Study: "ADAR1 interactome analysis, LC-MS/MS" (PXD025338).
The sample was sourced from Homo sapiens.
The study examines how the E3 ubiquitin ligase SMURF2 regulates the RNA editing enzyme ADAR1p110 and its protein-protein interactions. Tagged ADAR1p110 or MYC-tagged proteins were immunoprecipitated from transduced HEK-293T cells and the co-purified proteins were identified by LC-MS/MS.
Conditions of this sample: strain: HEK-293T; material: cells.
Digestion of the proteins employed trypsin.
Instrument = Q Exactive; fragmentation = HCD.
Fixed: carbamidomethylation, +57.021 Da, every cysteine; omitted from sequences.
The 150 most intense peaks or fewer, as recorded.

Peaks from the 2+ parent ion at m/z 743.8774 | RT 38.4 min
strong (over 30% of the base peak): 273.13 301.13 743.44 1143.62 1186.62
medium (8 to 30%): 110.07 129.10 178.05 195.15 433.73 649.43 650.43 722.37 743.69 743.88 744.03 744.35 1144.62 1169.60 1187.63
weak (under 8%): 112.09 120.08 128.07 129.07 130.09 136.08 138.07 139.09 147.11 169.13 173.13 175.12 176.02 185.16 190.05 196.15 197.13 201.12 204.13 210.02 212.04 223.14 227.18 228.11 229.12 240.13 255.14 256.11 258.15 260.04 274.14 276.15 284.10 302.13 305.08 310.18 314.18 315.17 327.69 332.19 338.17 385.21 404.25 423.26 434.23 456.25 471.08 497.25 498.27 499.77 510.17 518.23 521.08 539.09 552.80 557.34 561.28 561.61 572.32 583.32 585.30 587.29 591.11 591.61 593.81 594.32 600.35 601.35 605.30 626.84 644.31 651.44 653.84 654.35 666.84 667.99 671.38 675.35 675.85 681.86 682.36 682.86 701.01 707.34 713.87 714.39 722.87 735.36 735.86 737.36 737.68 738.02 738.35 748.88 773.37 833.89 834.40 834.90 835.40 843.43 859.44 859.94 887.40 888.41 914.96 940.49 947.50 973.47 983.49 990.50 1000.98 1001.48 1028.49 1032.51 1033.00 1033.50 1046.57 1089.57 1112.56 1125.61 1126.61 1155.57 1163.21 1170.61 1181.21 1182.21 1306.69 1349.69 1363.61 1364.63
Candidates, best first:
* HYPVFENPK(carb)QGK 0.85
Elemental formula: C68H99N19O19 | Calculated mass: 1485.7365 Da | Matched intensity: 44% | Bonds covered: 10 of 11 | Precursor neutral mass: 1485.740 Da | Order not shown by the fragments: P8-K9
Ions assigned:
m/z 110.07: immonium H
m/z 120.08: immonium F
m/z 129.10: y1-H2O
m/z 130.09: y1-NH3
m/z 136.08: immonium Y
m/z 147.11: y1
m/z 169.13: int(PV-CO)
m/z 197.13: int(PV)
m/z 204.13: y2
m/z 273.13: a2
m/z 274.14: a2 13C
m/z 301.13: b2
m/z 302.13: b2 13C
m/z 314.18: y3-H2O
m/z 315.17: y3-NH3
m/z 332.19: y3
m/z 497.25: b4
m/z 583.32: y5-NH3
m/z 585.30: y10-NH3++
m/z 587.29: int(PVFEN)
m/z 593.81: y10++
m/z 594.32: y10++ 13C
m/z 600.35: y5
m/z 601.35: y5 13C
m/z 644.31: b5
m/z 666.84: y11-NH3++
m/z 675.35: y11++
m/z 675.85: y11++ 13C
m/z 714.39: y6
m/z 735.36: precursor-NH3++
m/z 735.86: precursor-NH3++ 13C
m/z 743.88: precursor++
m/z 773.37: b6
m/z 843.43: y7
m/z 887.40: b7
m/z 888.41: b7 13C
m/z 973.47: y8-NH3
m/z 990.50: y8
m/z 1089.57: y9
m/z 1169.60: y10-NH3
m/z 1170.61: y10-NH3 13C
m/z 1186.62: y10
m/z 1187.63: y10 13C
m/z 1349.69: y11